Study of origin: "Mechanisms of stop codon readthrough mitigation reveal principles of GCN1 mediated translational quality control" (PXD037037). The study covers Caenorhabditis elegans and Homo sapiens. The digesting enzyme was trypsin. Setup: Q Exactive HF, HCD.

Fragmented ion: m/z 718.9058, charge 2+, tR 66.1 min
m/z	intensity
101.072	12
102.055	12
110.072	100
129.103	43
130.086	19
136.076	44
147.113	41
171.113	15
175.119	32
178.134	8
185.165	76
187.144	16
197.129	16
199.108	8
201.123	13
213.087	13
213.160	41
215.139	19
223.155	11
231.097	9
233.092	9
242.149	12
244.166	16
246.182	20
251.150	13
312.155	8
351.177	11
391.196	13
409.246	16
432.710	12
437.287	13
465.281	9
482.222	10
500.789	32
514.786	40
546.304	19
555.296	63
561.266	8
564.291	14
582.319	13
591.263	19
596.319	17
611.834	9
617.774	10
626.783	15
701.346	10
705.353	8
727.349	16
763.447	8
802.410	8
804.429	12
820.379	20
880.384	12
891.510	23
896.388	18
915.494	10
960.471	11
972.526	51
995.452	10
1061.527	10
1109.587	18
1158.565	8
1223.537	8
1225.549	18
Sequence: LTLHGLQQHYVK (99%)
Formula: C66H105N19O17; Monoisotopic mass: 1435.7936 Da; Mass error: +2.4 ppm; Bond coverage: 8 of 11; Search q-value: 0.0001; From protein: Spliceosome RNA helicase DDX39B homolog (hel-1, Q18212); Protein's organism: Caenorhabditis elegans
Fragment ions: Q immonium at 101.072; H immonium at 110.072; y1-H2O at 129.103; y1-NH3 at 130.086; Y immonium at 136.076; y1 at 147.113; internal GL at 171.113; a2 at 187.144; b2-H2O at 197.129; b2 at 215.139; internal LH-CO at 223.155; internal LQ at 242.149; y2 at 246.182; internal LH at 251.150; y3 at 409.246; a4 at 437.287; b4 at 465.281; b9 2+ at 514.786; y4 at 546.304; y9 2+ at 555.296; b10 2+ at 596.319; y10 2+ at 611.834; b7 at 763.447; b8 at 891.510; y8 at 972.526; y9 at 1109.587